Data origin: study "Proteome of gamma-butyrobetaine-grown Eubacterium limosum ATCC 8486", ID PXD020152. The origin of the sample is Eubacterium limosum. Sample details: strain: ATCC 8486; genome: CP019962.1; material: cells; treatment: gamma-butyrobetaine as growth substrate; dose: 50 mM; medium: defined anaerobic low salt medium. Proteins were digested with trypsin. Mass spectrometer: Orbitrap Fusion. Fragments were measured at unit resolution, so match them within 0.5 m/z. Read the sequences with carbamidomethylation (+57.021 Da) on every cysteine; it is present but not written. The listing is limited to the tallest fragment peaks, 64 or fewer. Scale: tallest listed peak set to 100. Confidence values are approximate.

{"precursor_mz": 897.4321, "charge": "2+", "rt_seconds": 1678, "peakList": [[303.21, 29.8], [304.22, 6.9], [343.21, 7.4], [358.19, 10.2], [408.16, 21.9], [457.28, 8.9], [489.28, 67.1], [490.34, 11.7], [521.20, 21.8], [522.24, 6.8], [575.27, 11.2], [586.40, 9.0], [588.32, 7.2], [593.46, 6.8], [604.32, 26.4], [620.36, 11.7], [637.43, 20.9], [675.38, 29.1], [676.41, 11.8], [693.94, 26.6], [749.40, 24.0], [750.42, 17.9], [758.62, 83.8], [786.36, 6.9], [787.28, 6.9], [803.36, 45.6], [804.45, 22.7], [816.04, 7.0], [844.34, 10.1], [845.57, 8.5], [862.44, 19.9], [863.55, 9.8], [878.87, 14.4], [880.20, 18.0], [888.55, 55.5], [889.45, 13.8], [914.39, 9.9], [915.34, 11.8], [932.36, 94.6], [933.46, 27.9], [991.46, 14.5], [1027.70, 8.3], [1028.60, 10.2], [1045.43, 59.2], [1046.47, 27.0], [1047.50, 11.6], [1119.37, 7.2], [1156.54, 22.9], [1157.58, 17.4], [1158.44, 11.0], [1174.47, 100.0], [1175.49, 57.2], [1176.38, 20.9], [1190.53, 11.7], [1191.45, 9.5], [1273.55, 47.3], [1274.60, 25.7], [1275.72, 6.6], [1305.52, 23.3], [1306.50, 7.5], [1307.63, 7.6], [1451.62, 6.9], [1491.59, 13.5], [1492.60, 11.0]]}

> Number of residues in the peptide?
15 residues long.

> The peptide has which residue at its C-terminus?
The residue is arginine (R).

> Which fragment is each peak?
| m/z | ion |
|---|---|
| 303.21 | y2 |
| 489.28 | y4 |
| 604.32 | y5 |
| 675.38 | y6 |
| 803.36 | y7 |
| 932.36 | y8 |
| 1045.43 | y9 |
| 1174.47 | y10 |
| 1273.55 | y11 |
| 637.43 | y11++ |
| 693.94 | y12++ |
| 758.62 | y13++ |
| 816.04 | y14++ |
| 408.16 | b3 |
| 521.20 | b4 |
| 620.36 | b5 |
| 749.40 | b6 |
| 862.44 | b7 |
| 991.46 | b8 |
| 1119.37 | b9 |
| 1190.53 | b10 |
| 1305.52 | b11 |
| 1491.59 | b13 |
| 786.36 | y7-NH3 |
| 914.39 | y8-H2O |
| 1156.54 | y10-H2O |
| 844.34 | b7-H2O |
| 888.55 | p-H2O++ |
| 490.34 | y4 isotope |
| 522.24 | b4 isotope |
| 676.41 | y6 isotope |
| 804.45 | y7 isotope |
| 863.55 | b7 isotope |
| 933.46 | y8 isotope |
| 1046.47 | y9 isotope |
| 1175.49 | y10 isotope |
| 1191.45 | b10 isotope |
| 1274.60 | y11 isotope |
| 1306.50 | b11 isotope |
| 1492.60 | b13 isotope |

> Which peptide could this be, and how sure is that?
YDELVEIEQADGEKR (confidence 0.99)

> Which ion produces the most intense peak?
m/z 1174.47 is due to y10, that is, the last 10 residues (EIEQADGEKR), charge 1+.